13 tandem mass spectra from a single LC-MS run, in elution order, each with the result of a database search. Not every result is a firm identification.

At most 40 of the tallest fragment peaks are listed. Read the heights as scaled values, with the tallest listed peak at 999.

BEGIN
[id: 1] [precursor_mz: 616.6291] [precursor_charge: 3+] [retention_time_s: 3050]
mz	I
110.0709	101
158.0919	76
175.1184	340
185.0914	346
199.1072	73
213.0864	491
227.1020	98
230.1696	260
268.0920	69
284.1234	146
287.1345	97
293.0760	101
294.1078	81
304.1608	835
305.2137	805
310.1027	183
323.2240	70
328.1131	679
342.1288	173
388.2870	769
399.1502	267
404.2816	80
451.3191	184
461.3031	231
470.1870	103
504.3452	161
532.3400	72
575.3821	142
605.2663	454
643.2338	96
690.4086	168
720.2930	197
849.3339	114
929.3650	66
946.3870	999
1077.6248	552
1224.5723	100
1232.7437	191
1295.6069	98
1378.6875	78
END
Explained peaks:
946.3870 → y7+
304.1608 → y2+
305.2137 → cleaved tag
328.1131 → b3+
213.0864 → b2+
605.2663 → y4+
185.0914 → a2+
175.1184 → y1+
399.1502 → b4+
720.2930 → y5+
310.1027 → b3-H2O+
342.1288 → internal PED
690.4086 → internal DAAK[TMTpro]
504.3452 → internal AK[TMTpro]
284.1234 → internal PDA
575.3821 → internal AAK[TMTpro]
849.3339 → y6+
470.1870 → b5+
227.1020 → internal PE
287.1345 → y2-NH3+
643.2338 → internal PEDWD
1378.6875 → y8+
158.0919 → y1-NH3+
199.1072 → internal PE-CO
929.3650 → y7-NH3+
Rank 1: DPDAAK[TMTpro]PEDWDER
Confidence: confident
Theoretical neutral mass: 1846.8658 Da | Explained intensity: 71% | Bonds covered: 10 of 12 | From protein: Calreticulin (Calr, P14211) | Residues: 210-222 | Protein's organism: Mus musculus | Residues the ladder does not order: D1-P2, W10-D11

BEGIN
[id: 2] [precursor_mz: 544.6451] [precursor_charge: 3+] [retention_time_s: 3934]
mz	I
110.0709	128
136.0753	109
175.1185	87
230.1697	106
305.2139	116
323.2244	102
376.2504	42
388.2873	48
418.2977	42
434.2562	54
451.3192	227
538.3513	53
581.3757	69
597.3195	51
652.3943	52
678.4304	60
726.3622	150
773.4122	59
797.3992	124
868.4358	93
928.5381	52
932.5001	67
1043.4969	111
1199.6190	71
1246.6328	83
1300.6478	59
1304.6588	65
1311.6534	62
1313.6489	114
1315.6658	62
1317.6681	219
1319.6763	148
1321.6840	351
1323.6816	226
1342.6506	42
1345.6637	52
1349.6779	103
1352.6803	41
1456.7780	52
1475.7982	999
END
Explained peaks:
451.3192 → y1+
305.2139 → cleaved tag
928.5381 → y6+
376.2504 → b1+
Rank 1: [TMTpro]-AQAEVEGLGK[TMTpro] plus a sodium ion in place of a proton (+21.982 Da), site not determined
Confidence: doubtful

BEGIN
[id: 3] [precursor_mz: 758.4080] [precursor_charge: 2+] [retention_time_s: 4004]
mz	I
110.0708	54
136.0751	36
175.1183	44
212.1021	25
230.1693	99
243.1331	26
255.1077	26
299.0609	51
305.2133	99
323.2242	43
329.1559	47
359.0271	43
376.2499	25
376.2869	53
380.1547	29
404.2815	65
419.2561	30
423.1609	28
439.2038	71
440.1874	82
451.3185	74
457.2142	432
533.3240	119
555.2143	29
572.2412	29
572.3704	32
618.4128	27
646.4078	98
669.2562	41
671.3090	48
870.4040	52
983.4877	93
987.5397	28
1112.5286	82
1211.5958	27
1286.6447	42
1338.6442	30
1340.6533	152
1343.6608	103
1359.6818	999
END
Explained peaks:
457.2142 → y4+
533.3240 → b2+
305.2133 → cleaved tag
646.4078 → b3+
983.4877 → y9+
440.1874 → y4-NH3+
1112.5286 → y10+
439.2038 → y4-H2O+
404.2815 → b1+
376.2869 → a1+
870.4040 → y8+
329.1559 → y3+
175.1183 → y1+
669.2562 → y6-NH3+
555.2143 → y5-NH3+
572.2412 → y5+
618.4128 → a3+
255.1077 → y2-NH3+
Rank 1: [TMTpro]-VEIIANDQGN[Ammonia-loss]R
Confidence: leaning

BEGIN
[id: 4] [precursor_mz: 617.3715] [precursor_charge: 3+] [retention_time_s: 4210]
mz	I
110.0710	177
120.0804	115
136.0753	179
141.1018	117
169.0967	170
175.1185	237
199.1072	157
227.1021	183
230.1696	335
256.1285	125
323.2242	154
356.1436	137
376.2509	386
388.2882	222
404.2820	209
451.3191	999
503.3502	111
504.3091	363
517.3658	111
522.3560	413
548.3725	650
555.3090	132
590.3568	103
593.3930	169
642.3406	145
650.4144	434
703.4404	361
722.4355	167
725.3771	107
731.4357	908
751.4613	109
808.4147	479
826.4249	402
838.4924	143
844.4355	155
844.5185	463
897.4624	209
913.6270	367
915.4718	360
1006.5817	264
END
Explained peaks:
451.3191 → y1+
731.4357 → b4+
844.5185 → b5+
650.4144 → y4+
522.3560 → y2+
376.2509 → b1+
504.3091 → b2+
703.4404 → a4+
1006.5817 → y8+
169.0967 → internal PA
593.3930 → y3+
838.4924 → y6+
256.1285 → internal PAS
141.1018 → internal PA-CO
751.4613 → y5+
590.3568 → a3+
Rank 1: [TMTpro]-AQNIIPASTGAAK[TMTpro]
Confidence: confident
Theoretical neutral mass: 1849.0918 Da | Explained intensity: 50% | Bonds covered: 10 of 12 | Specificity: one end was not made by the enzyme | Residues the ladder does not order: N3-I4, P6-A7

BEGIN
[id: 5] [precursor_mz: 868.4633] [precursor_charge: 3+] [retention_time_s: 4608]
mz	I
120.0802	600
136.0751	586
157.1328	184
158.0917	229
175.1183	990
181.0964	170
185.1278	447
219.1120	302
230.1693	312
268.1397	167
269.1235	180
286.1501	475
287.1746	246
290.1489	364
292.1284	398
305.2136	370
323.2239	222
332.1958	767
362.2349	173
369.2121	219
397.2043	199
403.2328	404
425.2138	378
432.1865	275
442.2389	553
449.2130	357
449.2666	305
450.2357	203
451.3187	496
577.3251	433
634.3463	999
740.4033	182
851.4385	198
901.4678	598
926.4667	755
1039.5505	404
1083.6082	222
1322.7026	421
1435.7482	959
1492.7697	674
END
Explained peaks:
634.3463 → b4+
175.1183 → y1+
1435.7482 → y14+
926.4667 → y9+
1492.7697 → y15+
901.4678 → b7+
442.2389 → y4+
577.3251 → b3+
1322.7026 → y13+
1039.5505 → y10+
425.2138 → y4-NH3+
305.2136 → cleaved tag
449.2666 → b2+
158.0917 → y1-NH3+
397.2043 → internal IGP[Oxidation]P[Oxidation]
851.4385 → y8-H2O+
740.4033 → y7+
362.2349 → b1+
Rank 1: [TMTpro]-GSQGPP[Oxidation]GPIGP[Oxidation]P[Oxidation]GLIGEQGIP[Oxidation]GPR
Confidence: leaning

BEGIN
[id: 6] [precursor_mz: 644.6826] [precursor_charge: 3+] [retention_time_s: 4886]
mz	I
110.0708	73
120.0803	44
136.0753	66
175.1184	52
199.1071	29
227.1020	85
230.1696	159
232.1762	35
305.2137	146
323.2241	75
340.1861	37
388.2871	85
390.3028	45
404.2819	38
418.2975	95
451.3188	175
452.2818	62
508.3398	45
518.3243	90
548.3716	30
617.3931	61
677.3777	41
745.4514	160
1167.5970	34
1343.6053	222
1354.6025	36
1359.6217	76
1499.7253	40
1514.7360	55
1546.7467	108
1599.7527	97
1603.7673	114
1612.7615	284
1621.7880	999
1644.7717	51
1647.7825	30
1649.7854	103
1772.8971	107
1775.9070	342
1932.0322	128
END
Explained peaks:
451.3188 → y1+
305.2137 → cleaved tag
1932.0322 → precursor+
418.2975 → b1+
136.0753 → imm Y
1514.7360 → y11+
508.3398 → y2+
390.3028 → a1+
Rank 1: [TMTpro]-ISVYYNEATGGK[TMTpro] with a sodium ion in place of a proton (+21.982 Da) (unlocalised)
Confidence: tentative

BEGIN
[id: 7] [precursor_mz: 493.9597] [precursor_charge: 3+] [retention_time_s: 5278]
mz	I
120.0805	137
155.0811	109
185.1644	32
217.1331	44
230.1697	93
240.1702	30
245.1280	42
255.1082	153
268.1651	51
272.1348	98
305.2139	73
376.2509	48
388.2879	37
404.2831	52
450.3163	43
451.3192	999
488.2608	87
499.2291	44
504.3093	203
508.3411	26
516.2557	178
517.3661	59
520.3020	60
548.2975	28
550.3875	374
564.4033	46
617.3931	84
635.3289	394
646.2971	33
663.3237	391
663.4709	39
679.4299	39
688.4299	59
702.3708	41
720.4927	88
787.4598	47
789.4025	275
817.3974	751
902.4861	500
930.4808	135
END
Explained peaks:
451.3192 → y1+
817.3974 → b7+
902.4861 → a8+
635.3289 → a5+
663.3237 → b5+
550.3875 → y2+
789.4025 → a7+
516.2557 → b4+
255.1082 → b2-NH3+
120.0805 → imm F
930.4808 → b8+
155.0811 → internal PG
272.1348 → b2+
720.4927 → y4+
488.2608 → a4+
305.2139 → cleaved tag
268.1651 → internal PGL
499.2291 → b4-NH3+
217.1331 → internal PF-CO
245.1280 → internal PF
663.4709 → y3+
646.2971 → b5-NH3+
548.2975 → internal RPFF
Rank 1: DRPFFPGLVK[TMTpro]
Confidence: confident
Theoretical neutral mass: 1478.8570 Da | Explained intensity: 83% | Bonds covered: 7 of 9 | Residues the ladder does not order: D1-R2, P3-F4

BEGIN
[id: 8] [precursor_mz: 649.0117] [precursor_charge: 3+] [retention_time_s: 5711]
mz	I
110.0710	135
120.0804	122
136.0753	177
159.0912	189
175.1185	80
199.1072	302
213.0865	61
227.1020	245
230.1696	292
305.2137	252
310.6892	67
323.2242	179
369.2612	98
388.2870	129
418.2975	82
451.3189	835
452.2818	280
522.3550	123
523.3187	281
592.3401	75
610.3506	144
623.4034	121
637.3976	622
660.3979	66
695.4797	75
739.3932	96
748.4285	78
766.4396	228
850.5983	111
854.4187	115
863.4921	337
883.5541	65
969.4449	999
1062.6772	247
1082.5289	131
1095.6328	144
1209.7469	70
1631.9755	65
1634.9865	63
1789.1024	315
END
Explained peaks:
969.4449 → b6+
451.3189 → y1+
637.3976 → y2+
863.4921 → y4+
199.1072 → internal PE-CO
523.3187 → b2+
452.2818 → b1+
305.2137 → cleaved tag
227.1020 → internal PE
766.4396 → y3+
159.0912 → imm W
610.3506 → b3+
1082.5289 → b7+
120.0804 → imm F
854.4187 → b5+
739.3932 → b4+
748.4285 → y3-H2O+
592.3401 → b3-H2O+
310.6892 → y2-NH3++
Rank 1: [TMTpro]-FASEN[Deamidated]DLPEWK[TMTpro]
Confidence: confident
Theoretical neutral mass: 1944.0126 Da | Explained intensity: 67% | Bonds covered: 10 of 10 | Residues the ladder does not order: none

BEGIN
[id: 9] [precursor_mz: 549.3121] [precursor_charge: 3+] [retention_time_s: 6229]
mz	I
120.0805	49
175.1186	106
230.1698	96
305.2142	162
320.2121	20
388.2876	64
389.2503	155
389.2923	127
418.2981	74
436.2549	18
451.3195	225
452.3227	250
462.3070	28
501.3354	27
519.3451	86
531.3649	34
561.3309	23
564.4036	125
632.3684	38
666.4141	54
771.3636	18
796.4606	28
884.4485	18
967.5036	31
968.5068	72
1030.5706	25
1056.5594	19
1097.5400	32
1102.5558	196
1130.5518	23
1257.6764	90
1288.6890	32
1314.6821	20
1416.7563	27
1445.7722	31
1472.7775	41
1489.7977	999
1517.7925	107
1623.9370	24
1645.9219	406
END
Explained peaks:
1645.9219 → precursor+
305.2142 → cleaved tag
389.2503 → y3+
175.1186 → y1+
1257.6764 → b10+
632.3684 → b5+
561.3309 → b4+
771.3636 → y6-NH3+
884.4485 → y7-NH3+
Rank 1: [TMTpro]-GAAGALLVYDITR with a sodium ion in place of a proton (+21.982 Da); the site is not settled
Confidence: tentative

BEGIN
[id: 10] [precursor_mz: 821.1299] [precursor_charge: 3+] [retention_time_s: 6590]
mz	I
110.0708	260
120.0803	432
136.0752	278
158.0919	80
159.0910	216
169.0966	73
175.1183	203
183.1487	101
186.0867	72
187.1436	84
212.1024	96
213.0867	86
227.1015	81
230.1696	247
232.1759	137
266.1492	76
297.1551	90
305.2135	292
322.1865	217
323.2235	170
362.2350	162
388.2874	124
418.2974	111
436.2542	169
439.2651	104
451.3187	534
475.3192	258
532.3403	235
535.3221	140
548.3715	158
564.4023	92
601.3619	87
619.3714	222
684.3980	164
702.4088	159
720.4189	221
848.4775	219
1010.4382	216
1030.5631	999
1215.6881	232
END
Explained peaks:
1030.5631 → y9+
120.0803 → imm F
305.2135 → cleaved tag
475.3192 → b2+
532.3403 → b3+
619.3714 → b4+
720.4189 → b5+
848.4775 → b6+
322.1865 → y2+
175.1183 → y1+
362.2350 → b1+
702.4088 → b5-H2O+
297.1551 → internal PAQ
601.3619 → b4-H2O+
158.0919 → y1-NH3+
169.0966 → internal PA
186.0867 → internal QG
Rank 1: [TMTpro]-GLGSTQGQTIALPAQGLIEFR
Confidence: fairly confident
Theoretical neutral mass: 2460.3661 Da | Explained intensity: 51% | Bonds covered: 9 of 20 | From protein: Transcriptional activator protein Pur-alpha (Pura, P42669) | Residues: 178-198 | Protein's organism: Mus musculus | Specificity: one end was not made by the enzyme | Residues the ladder does not order: G7-L12, P13-E19

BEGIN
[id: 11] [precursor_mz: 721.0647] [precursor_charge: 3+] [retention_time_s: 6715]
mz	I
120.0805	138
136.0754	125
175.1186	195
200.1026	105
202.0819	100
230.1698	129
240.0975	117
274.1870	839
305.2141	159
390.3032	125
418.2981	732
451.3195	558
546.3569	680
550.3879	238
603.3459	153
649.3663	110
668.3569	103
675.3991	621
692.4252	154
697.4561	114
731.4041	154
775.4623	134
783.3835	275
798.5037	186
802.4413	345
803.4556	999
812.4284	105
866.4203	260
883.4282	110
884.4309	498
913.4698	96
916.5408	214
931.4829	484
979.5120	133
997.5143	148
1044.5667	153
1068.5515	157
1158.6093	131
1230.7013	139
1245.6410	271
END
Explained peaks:
803.4556 → b4+
274.1870 → y2+
418.2981 → b1+
546.3569 → b2+
675.3991 → b3+
931.4829 → y8+
802.4413 → y7+
1245.6410 → y11+
916.5408 → b5+
175.1186 → y1+
305.2141 → cleaved tag
731.4041 → y6+
1044.5667 → y9+
603.3459 → y5+
1230.7013 → b8+
775.4623 → a4+
1158.6093 → y10+
390.3032 → a1+
200.1026 → internal AQ
202.0819 → internal SN
913.4698 → y8-H2O+
Rank 1: [TMTpro]-IQEQISNLEAQITDVR
Confidence: confident
Theoretical neutral mass: 2160.1711 Da | Explained intensity: 65% | Bonds covered: 13 of 15 | From protein: Keratin, type I cytoskeletal 9 (KRT9, P35527) | Residues: 412-427 | Protein's organism: Homo sapiens | Specificity: one end was not made by the enzyme | Residues the ladder does not order: I12-D14

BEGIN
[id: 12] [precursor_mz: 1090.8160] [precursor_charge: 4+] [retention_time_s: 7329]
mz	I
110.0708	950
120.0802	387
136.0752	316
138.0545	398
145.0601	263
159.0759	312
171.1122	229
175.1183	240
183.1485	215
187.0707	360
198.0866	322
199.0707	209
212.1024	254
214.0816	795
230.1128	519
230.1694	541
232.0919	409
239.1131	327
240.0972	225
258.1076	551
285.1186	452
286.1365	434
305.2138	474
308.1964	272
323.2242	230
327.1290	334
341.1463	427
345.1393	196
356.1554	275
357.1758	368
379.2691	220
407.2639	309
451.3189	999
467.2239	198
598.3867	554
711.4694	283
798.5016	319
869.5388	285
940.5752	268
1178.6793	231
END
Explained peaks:
451.3189 → y1+
110.0708 → imm H
214.0816 → b3-H2O+
598.3867 → y2+
258.1076 → internal AAD
230.1128 → internal TQ
305.2138 → cleaved tag
285.1186 → b4-H2O+
286.1365 → internal VAD
341.1463 → internal NEP
232.0919 → b3+
120.0802 → imm F
357.1758 → internal ELN
187.0707 → internal AD
327.1290 → internal DTQ-H2O
239.1131 → internal HT
798.5016 → y4+
136.0752 → imm Y
159.0759 → internal SA
407.2639 → internal PPLV
869.5388 → y5+
711.4694 → y3+
356.1554 → b5-H2O+
308.1964 → internal PPL
940.5752 → y6+
145.0601 → b2+
212.1024 → internal TQ-H2O
1178.6793 → y8+
171.1122 → internal AV
467.2239 → internal HSIE
345.1393 → internal DTQ
Rank 1: SGSAADTQAVADAVTYQLGFHSIELNEPPLVHTAASLFK[TMTpro]
Confidence: tentative

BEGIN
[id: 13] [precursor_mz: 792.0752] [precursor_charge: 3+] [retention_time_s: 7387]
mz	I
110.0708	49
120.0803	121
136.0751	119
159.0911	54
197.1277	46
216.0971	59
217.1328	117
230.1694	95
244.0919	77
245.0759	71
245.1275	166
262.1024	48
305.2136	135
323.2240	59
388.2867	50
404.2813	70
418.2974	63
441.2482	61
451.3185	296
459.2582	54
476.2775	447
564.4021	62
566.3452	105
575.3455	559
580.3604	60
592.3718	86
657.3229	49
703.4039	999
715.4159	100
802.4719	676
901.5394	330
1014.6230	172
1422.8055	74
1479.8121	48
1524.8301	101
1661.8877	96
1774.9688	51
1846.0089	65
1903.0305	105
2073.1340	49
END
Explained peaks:
703.4039 → b4+
802.4719 → b5+
575.3455 → b3+
476.2775 → b2+
901.5394 → b6+
1014.6230 → b7+
245.1275 → internal PF
305.2136 → cleaved tag
120.0803 → imm F
136.0751 → imm Y
217.1328 → internal PF-CO
244.0919 → y2-H2O+
245.0759 → y2-NH3+
216.0971 → internal SQ
459.2582 → internal PFLT
262.1024 → y2+
Rank 1: [TMTpro]-GNVQVVIPFLTESYSSSQD
Confidence: fairly confident
Theoretical neutral mass: 2373.2025 Da | Explained intensity: 69% | Bonds covered: 7 of 18 | From protein: Ubiquitin-like modifier-activating enzyme 1 (Uba1, Q02053) | Residues: 605-623 | Protein's organism: Mus musculus | Specificity: one end was not made by the enzyme | Residues the ladder does not order: G1-N2, P8-S17, Q18-D19

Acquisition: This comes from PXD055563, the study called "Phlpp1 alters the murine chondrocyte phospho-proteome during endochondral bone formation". Species: Mus musculus. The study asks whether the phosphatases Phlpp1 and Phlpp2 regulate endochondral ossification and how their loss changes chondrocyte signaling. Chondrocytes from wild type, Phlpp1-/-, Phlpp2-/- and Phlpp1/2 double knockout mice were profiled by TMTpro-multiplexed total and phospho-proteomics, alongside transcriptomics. Sample conditions: material: chondrocytes; extract: total protein (unenriched); fraction: 11. Proteolytic enzyme: trypsin. Note that the instrument was Orbitrap Fusion Lumos.